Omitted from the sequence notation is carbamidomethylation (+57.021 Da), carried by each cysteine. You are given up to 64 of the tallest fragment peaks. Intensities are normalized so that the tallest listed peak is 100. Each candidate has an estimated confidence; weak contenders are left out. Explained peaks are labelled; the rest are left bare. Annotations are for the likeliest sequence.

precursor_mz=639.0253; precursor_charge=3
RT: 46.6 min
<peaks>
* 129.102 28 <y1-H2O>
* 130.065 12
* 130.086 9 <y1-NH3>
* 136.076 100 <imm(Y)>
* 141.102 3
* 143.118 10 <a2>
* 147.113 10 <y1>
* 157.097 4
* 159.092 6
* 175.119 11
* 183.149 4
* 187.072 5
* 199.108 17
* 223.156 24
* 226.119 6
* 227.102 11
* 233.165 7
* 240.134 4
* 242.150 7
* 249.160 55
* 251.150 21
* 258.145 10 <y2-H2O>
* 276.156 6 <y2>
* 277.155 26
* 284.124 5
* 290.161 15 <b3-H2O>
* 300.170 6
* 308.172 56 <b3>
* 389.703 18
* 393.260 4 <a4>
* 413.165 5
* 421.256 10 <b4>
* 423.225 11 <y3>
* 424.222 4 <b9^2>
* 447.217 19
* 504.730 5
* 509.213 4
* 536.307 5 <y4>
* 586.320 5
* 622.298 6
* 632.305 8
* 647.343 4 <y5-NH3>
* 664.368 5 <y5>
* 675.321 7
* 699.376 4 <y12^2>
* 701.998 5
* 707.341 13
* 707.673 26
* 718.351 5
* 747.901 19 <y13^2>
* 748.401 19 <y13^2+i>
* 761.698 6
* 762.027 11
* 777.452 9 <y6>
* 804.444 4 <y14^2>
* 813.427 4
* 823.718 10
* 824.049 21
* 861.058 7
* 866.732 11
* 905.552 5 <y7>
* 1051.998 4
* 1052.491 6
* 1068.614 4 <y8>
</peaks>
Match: AVHLPSGGQYKIQIFEK (0.99)
Calculated monoisotopic mass: 1914.0363 Da | Share of listed intensity explained: 44% | Backbone bonds with an ion: 11 of 16 | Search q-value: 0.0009 | Protein: Gamma-crystallin S (CRYGS, P22914) | Organism: Homo sapiens | Observed mass: 1914.054 Da

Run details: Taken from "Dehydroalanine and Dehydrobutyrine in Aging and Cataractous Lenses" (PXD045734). Sample organism: Homo sapiens. Sample conditions: material: lens fiber cells; extract: urea-insoluble fraction; lens region: outer nucleus. Proteins were cut into peptides with trypsin. Fragment spectra were generated by HCD and measured on Q Exactive.